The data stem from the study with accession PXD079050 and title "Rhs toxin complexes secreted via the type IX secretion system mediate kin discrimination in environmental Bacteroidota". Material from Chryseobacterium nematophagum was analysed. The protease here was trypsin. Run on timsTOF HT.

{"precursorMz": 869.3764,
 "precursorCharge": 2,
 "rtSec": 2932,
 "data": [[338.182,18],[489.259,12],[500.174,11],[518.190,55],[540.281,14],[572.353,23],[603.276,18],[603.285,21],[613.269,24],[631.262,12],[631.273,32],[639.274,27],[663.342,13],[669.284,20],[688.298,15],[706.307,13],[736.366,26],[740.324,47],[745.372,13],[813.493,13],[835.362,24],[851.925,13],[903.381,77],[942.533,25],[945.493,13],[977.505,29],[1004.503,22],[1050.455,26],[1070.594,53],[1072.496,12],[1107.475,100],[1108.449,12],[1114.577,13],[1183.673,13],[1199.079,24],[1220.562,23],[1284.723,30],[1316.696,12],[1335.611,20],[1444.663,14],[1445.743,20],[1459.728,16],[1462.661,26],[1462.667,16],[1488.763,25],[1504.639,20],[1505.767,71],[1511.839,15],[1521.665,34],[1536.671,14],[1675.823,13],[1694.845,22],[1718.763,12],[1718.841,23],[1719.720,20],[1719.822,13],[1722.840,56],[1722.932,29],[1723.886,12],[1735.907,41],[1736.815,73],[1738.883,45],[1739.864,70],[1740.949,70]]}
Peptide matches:
1) TDWDLGFYTGEDYR, 99%
Elemental formula: C79H104N18O27 | Calculated monoisotopic mass: 1736.7318 Da | Error: +3.7 ppm | Bond coverage: 8 of 13 | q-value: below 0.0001 | Organism: Chryseobacterium nematophagum
Explained peaks: y2 (338.182) | y5 (639.274) | y6 (740.324) | y7 (903.381) | y8 (1050.455) | y9 (1107.475) | y10 (1220.562) | y12 (1521.665) | b4 (518.190) | b5 (631.273) | b6 (688.298) | b7 (835.362) | y12-NH3 (1504.639) | b4-H2O (500.174) | b5-H2O (613.269) | a5 (603.276)